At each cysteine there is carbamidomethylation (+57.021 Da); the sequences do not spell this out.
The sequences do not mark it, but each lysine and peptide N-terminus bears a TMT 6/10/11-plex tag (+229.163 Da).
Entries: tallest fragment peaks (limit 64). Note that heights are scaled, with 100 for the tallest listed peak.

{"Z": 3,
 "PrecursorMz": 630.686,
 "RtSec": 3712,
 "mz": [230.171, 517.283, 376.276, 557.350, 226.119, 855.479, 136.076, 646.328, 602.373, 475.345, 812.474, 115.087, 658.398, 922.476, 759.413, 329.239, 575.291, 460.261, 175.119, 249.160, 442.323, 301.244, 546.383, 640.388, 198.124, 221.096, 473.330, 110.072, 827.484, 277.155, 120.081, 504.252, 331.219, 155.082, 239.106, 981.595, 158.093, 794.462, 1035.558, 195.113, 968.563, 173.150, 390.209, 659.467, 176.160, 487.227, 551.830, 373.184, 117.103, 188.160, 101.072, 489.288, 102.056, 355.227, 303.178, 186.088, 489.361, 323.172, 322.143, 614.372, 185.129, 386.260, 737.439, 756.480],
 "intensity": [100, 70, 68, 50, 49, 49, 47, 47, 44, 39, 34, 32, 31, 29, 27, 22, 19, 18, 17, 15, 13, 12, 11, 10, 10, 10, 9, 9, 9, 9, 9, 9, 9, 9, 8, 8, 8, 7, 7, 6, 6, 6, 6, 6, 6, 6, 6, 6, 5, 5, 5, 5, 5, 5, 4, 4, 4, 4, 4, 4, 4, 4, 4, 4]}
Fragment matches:
mz,ion
175.119,y1
303.178,y3
390.209,y4
504.252,y5
575.291,y6
646.328,y7
759.413,y8
922.476,y9
1035.558,y10
331.219,b1
460.261,b2
517.283,b3
855.479,b6
968.563,b7
158.093,y1-NH3
373.184,y4-NH3
487.227,y5-NH3
489.288,a3
827.484,a6
101.072,imm(Q)
102.056,imm(E)
136.076,imm(Y)
230.171,whole tag
ID: TEGIPQIYLAANSGAR
Assignment confidence: 0.99
Alternatives: -
Calculated mass: 1889.0210 Da | Share of listed intensity explained: 46% | Bonds covered: 12 of 15 | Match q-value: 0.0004 | Measured neutral mass: 1889.036 Da | Order taken from the database: I4-Q6, G14-A15

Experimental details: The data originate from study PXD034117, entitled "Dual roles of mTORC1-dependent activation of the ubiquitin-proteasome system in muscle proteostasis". Species sampled: Mus musculus. Experimental condition: material: skeletal muscle. Digestion protease: trypsin. Instrument: Q Exactive HF.